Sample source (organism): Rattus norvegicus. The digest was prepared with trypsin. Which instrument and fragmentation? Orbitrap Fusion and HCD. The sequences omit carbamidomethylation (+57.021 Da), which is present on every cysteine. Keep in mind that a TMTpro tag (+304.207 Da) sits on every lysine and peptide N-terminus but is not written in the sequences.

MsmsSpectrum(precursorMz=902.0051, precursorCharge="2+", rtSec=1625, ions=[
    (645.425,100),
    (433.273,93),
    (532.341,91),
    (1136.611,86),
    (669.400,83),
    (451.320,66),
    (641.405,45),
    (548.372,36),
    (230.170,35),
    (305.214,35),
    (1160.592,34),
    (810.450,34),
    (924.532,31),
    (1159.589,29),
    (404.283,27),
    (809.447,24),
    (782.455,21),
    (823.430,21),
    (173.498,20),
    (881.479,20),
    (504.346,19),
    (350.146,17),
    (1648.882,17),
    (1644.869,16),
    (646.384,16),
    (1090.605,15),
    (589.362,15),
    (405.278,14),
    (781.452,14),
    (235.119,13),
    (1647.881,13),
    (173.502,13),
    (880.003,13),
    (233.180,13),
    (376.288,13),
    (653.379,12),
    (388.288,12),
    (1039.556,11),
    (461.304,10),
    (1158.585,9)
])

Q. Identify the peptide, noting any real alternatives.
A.
#1 VGQGYPHDPPK (99%)

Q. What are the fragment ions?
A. 305.214 (tag ion), 350.146 (int. PHD), 376.288 (a1), 404.283 (b1), 451.320 (y1), 461.304 (b2), 548.372 (y2), 589.362 (b3), 645.425 (y3), 646.384 (b4), 781.452 (a5), 809.447 (b5), 1158.585 (b8)

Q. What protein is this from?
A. Charged multivesicular body protein 2A (Ube2m, A0A8I5ZYZ8), residues 268 to 278 (shared; other genes: 1).

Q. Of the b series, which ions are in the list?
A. b1, b2, b3, b4, b5 and b8.

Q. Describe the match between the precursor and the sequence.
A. Theoretical m/z 902.0059; mass error -0.9 ppm.

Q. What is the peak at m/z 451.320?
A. Ion y1 is the peak at m/z 451.320: the last residue (K), charge 1+.